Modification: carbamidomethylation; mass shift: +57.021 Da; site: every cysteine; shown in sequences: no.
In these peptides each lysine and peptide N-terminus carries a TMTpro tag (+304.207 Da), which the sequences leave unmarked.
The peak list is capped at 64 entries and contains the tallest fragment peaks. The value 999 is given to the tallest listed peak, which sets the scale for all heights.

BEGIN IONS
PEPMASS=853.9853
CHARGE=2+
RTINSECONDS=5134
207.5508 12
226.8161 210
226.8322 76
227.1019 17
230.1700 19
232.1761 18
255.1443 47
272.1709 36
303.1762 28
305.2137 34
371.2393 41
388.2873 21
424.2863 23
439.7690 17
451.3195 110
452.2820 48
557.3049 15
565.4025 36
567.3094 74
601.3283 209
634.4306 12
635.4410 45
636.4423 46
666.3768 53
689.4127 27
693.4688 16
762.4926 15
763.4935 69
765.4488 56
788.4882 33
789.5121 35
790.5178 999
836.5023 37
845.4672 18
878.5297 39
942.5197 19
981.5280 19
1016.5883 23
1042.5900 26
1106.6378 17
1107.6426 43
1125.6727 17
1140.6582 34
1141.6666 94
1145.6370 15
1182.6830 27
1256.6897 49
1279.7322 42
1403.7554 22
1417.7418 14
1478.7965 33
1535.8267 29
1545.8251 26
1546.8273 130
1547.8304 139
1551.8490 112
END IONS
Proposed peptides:
- FDVVLIDTEVPR | 99%
Modifications: only the fixed ones; Elemental formula: C72[13C]7H128N16[15N]2O23; Calculated monoisotopic mass: 1705.9575 Da; Precursor mass error: -0.9 ppm; Explained intensity: 21%; Bonds covered: 8 of 11; From protein: Putative transcriptional regulator (Bd3101, Q6MIQ0); Protein positions: 63-74; Precursor neutral mass: 1705.956 Da; Order not fixed by the main ion series: I6-D7, T8-E9, P11-R12
Peak annotations: {"255.14": "y2-NH3", "272.17": "y2", "305.21": "whole tag", "371.24": "y3", "424.29": "a1", "452.28": "b1", "567.31": "b2", "601.33": "y5", "666.38": "b3", "765.45": "b4", "845.47": "p-NH3++", "878.53": "b5", "942.52": "y8", "1106.64": "b7", "1140.66": "y10"}
Apparently also in the isolation window: EALAVLDEHPGPVALIITDQR, charge 3, m/z 854.48; its peaks: y2 303.18, b4 689.41, b7 1016.59, b8 1145.64, y11 1182.68, y12 1279.73, y14 1545.83

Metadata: The sample was taken from Bdellovibrio bacteriovorus HD100. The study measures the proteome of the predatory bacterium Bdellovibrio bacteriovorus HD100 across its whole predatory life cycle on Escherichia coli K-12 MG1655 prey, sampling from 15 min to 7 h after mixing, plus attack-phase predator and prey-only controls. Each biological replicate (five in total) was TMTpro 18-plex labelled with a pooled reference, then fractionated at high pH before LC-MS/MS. The sample: strain: HD100 and K-12 MG1655; material: cell pellet; genotype: wild type; medium: Ca/HEPES buffer. The proteins underwent trypsin digestion. What were the spectra measured on? Orbitrap Fusion Lumos.